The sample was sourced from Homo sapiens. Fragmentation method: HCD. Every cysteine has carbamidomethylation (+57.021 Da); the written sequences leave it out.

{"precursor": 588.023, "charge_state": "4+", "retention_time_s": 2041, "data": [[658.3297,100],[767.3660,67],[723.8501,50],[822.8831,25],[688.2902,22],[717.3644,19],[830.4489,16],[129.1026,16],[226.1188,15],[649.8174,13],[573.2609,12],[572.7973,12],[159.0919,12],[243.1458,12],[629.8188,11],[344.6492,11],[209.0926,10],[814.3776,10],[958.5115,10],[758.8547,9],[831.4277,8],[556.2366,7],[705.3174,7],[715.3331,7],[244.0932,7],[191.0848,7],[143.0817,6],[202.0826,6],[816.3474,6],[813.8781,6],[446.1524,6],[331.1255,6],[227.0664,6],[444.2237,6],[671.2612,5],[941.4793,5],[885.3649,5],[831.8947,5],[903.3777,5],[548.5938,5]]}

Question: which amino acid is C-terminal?
Aspartate (D)

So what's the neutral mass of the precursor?
Evaluating 4 × (m/z − 1.00728) gives 2348.063 Da.

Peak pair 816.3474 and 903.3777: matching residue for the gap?
The peaks are 87.0303 apart, matching serine (S) with residue mass 87.0320.

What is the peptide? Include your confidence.
1. NKSNEDQSMGNWQIKRQNGD - very strong, 99%

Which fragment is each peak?
imm W 159.0919
SN internal 202.0826
b2-NH3 226.1188
b2 243.1458
NE internal 244.0932
SNE internal 331.1255
b6(2+) 344.6492
b4 444.2237
SNED internal 446.1524
b5-NH3 556.2366
y9(2+) 572.7973
b5 573.2609
y10(2+) 629.8188
y11-NH3(2+) 649.8174
y11(2+) 658.3297
b6-NH3 671.2612
b6 688.2902
y12-NH3(2+) 715.3331
y6 717.3644
y12(2+) 723.8501
y13-NH3(2+) 758.8547
y13(2+) 767.3660
b7 816.3474
y14-NH3(2+) 822.8831
y7 830.4489
b8-H2O 885.3649
b8 903.3777
y8-NH3 941.4793
y8 958.5115

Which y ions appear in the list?
y6, y7, y8, y9, y10, y11, y12 and y13.

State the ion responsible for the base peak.
m/z 658.3297 is due to y11(2+), that is, the last 11 residues (GNWQIKRQNGD), charge 2+.

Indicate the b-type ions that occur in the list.
b2, b4, b5, b6, b7 and b8.

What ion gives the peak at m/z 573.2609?
m/z 573.2609 = b5; the first 5 residues (NKSNE), charge 1+.